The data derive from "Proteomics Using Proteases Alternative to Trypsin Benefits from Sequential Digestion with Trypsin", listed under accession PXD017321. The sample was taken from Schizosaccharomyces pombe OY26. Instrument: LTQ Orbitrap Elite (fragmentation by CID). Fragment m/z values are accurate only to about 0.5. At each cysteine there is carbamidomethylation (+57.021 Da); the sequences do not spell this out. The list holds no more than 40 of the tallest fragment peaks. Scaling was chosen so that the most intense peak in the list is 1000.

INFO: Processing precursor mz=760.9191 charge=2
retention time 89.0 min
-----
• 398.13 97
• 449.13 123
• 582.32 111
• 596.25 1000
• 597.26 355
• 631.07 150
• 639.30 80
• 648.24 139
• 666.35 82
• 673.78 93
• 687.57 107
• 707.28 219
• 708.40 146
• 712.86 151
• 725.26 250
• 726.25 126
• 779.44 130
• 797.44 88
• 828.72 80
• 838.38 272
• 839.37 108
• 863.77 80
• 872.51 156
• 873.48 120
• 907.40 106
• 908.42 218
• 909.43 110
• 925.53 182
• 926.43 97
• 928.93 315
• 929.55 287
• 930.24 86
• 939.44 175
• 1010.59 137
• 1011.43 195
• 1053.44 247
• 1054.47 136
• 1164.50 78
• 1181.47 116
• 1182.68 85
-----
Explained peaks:
| m/z | ion |
|---|---|
| 398.13 | y3 +HIE |
| 596.25 | y5 +PT |
| 725.26 | y6 +E |
| 838.38 | y7 +L |
| 939.44 | y8 +T |
| 1053.44 | y9 +N |
| 1181.47 | y10 +Q |
| 582.32 | b5 |
| 925.53 | b8 +TLE |
| 707.28 | y6-18 |
| 1164.50 | y10-17 |
| 666.35 | b6-17 |
| 779.44 | b7-17 |
| 907.40 | b8-18 |
| 908.42 | b8-17 |
| 597.26 | y5 iso1 |
| 726.25 | y6 iso1 |
| 839.37 | y7 iso1 |
| 909.43 | b8-17 iso1 |
| 926.43 | b8 iso1 |
| 1054.47 | y9 iso1 |
Peptide candidates:
* LLIQNTLEPTHIE 99%
Modified residues: none; Chemical formula: C68H113N17O22; Matched intensity: 62%; Bond coverage: 7 of 12; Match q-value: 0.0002; Protein match: Uncharacterized bolA-like protein C8C9.11 (SPAC8C9.11, O14280); Position in protein: 9-21; Order taken from the database: P9-T10, H11-E13